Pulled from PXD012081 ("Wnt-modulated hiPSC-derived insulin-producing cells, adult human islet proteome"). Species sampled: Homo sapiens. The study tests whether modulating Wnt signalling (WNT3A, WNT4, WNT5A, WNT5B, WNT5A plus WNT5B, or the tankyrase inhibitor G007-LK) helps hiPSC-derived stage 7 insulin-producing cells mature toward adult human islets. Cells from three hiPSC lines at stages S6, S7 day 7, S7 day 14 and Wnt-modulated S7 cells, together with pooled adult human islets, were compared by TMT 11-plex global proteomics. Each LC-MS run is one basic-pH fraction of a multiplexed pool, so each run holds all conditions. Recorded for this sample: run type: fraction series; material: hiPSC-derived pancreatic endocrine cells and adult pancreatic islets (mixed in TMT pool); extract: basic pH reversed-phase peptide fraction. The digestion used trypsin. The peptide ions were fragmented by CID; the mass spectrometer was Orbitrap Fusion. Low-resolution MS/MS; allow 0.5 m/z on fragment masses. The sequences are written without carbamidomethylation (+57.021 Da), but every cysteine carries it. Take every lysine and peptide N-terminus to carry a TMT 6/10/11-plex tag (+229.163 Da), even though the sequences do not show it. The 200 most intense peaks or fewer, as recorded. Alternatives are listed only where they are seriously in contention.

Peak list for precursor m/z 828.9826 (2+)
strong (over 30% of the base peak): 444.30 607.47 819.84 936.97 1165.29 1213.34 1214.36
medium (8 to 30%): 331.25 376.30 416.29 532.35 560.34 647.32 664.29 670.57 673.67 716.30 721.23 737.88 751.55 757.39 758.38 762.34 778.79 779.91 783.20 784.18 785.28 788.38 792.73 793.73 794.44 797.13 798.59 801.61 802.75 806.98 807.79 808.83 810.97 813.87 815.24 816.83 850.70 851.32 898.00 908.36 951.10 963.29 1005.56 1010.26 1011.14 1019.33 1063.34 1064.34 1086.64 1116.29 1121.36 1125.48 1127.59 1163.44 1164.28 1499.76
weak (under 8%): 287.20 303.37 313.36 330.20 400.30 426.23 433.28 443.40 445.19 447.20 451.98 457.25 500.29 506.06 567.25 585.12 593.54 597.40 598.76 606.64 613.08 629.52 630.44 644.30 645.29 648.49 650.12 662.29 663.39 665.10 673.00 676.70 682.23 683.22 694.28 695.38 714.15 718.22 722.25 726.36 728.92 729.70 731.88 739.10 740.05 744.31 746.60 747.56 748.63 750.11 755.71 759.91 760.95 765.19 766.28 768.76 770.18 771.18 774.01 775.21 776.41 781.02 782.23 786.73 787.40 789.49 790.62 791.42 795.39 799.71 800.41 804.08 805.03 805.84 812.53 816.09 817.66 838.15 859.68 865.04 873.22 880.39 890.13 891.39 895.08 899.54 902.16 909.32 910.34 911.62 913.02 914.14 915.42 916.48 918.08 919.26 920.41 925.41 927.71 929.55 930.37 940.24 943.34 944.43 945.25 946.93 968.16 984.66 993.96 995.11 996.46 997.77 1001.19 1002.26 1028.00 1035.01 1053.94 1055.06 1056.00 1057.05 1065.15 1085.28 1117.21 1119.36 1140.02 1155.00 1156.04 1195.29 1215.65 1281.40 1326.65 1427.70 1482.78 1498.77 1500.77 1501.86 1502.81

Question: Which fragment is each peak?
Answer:
ion	m/z
y1	376.30
y2	433.28
y3	532.35
y4	647.32
y5	762.34
y8	1019.33
y10	1213.34
y10²⁺	607.47
y11	1326.65
b1	331.25
b2	444.30
b9	1125.48
b2-H2O	426.23
a2 or y2-NH3	416.29
precursor-H2O²⁺	819.84
b2+i	445.19
y4+i	648.49
y10+i	1214.36

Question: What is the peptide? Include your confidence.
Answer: {"TLPPTVGDDVGK": "99%"}

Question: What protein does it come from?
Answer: Cleavage and polyadenylation specificity factor subunit 6 (CPSF6, Q16630), residues 55 to 66.